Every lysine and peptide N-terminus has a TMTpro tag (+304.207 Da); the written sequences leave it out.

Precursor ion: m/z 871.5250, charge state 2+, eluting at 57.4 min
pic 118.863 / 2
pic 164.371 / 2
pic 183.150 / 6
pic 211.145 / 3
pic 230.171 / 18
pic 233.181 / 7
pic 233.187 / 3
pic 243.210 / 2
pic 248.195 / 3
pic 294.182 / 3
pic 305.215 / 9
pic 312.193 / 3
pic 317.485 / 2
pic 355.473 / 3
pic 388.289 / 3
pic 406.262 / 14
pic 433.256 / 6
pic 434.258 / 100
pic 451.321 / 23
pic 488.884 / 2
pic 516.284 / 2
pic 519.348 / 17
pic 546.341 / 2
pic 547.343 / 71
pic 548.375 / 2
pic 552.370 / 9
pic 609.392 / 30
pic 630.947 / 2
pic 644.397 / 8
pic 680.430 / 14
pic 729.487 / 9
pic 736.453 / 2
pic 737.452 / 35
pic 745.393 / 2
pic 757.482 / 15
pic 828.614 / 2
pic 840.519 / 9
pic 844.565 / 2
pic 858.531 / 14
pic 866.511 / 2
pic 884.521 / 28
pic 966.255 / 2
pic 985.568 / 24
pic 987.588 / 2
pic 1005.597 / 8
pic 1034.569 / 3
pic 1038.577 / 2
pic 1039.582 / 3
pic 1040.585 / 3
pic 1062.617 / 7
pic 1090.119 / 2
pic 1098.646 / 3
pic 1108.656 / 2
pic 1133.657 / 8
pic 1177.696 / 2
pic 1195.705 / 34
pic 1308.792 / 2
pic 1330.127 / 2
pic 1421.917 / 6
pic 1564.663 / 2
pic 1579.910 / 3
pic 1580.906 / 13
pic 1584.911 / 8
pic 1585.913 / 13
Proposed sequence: ELPLTFGAGTK (0.50); EIPLTFGAGTK (0.50)
Measured neutral mass: 1741.035 Da
Fragment matches for the first candidate:
pic 118.863 / 2 (n/a)
pic 164.371 / 2 (n/a)
pic 183.150 / 6 (int LP-CO)
pic 211.145 / 3 (int LP)
pic 230.171 / 18 (n/a)
pic 233.181 / 7 (n/a)
pic 233.187 / 3 (n/a)
pic 243.210 / 2 (n/a)
pic 248.195 / 3 (n/a)
pic 294.182 / 3 (int PLT-H2O)
pic 305.215 / 9 (whole tag)
pic 312.193 / 3 (int PLT)
pic 317.485 / 2 (n/a)
pic 355.473 / 3 (n/a)
pic 388.289 / 3 (n/a)
pic 406.262 / 14 (a1)
pic 433.256 / 6 (n/a)
pic 434.258 / 100 (b1)
pic 451.321 / 23 (y1)
pic 488.884 / 2 (n/a)
pic 516.284 / 2 (int PLTFG)
pic 519.348 / 17 (a2)
pic 546.341 / 2 (n/a)
pic 547.343 / 71 (b2)
pic 548.375 / 2 (n/a)
pic 552.370 / 9 (y2)
pic 609.392 / 30 (y3)
pic 630.947 / 2 (n/a)
pic 644.397 / 8 (b3)
pic 680.430 / 14 (y4)
pic 729.487 / 9 (a4)
pic 736.453 / 2 (n/a)
pic 737.452 / 35 (y5)
pic 745.393 / 2 (n/a)
pic 757.482 / 15 (b4)
pic 828.614 / 2 (n/a)
pic 840.519 / 9 (b5-H2O)
pic 844.565 / 2 (n/a)
pic 858.531 / 14 (b5)
pic 866.511 / 2 (y6-H2O)
pic 884.521 / 28 (y6)
pic 966.255 / 2 (n/a)
pic 985.568 / 24 (y7)
pic 987.588 / 2 (b6-H2O)
pic 1005.597 / 8 (b6)
pic 1034.569 / 3 (n/a)
pic 1038.577 / 2 (n/a)
pic 1039.582 / 3 (n/a)
pic 1040.585 / 3 (n/a)
pic 1062.617 / 7 (b7)
pic 1090.119 / 2 (n/a)
pic 1098.646 / 3 (y8)
pic 1108.656 / 2 (n/a)
pic 1133.657 / 8 (b8)
pic 1177.696 / 2 (y9-H2O)
pic 1195.705 / 34 (y9)
pic 1308.792 / 2 (y10)
pic 1330.127 / 2 (n/a)
pic 1421.917 / 6 (n/a)
pic 1564.663 / 2 (n/a)
pic 1579.910 / 3 (n/a)
pic 1580.906 / 13 (n/a)
pic 1584.911 / 8 (n/a)
pic 1585.913 / 13 (n/a)

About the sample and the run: The origin of the sample is Mus musculus. The study examines how protein solubility (the insoluble proteome) changes in mouse white adipose tissue with aging. Soluble and insoluble tissue fractions were labeled with 18-plex TMT, pooled into one mix, and analyzed as a series of basic pH reverse phase fractions. Recorded for this sample: run type: fraction series; material: white adipose tissue; fraction: basic pH reverse phase fraction 40. The protease here was trypsin. The peptide ions were fragmented by HCD; the mass spectrometer was Q Exactive HF.